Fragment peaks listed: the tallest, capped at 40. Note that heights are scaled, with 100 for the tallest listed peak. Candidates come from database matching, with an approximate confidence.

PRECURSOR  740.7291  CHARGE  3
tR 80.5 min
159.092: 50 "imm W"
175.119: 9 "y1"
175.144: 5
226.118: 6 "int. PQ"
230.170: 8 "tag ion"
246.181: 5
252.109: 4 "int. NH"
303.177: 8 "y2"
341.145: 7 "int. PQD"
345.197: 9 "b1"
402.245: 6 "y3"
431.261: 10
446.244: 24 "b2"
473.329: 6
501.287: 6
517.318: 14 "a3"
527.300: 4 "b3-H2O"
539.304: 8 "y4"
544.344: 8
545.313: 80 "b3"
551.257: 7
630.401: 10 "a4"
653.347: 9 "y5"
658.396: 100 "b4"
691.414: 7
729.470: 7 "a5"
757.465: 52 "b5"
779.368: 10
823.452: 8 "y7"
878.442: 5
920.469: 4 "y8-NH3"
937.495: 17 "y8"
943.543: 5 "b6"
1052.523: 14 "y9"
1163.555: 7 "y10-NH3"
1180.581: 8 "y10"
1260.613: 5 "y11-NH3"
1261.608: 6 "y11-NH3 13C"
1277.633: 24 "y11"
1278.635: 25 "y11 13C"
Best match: [TMT6plex]-DTVIVWPQDNGLNHVQR
Probability: 99%
Elemental formula: C95[13C]4H155N28[15N]O29 | Calculated mass: 2219.1650 Da | Precursor error: +0.2 ppm | Explained intensity: 89% | Protein: Diamine oxidase [copper-containing] (Aoc1, Q8JZQ5) | Taxon: Mus musculus | Residues whose order the peaks leave open: G11-L12

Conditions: Origin (species): Mus musculus. Conditions of this sample: material: jejunal tissue. Proteolysis was carried out with trypsin. Measured on Orbitrap Fusion Lumos (HCD).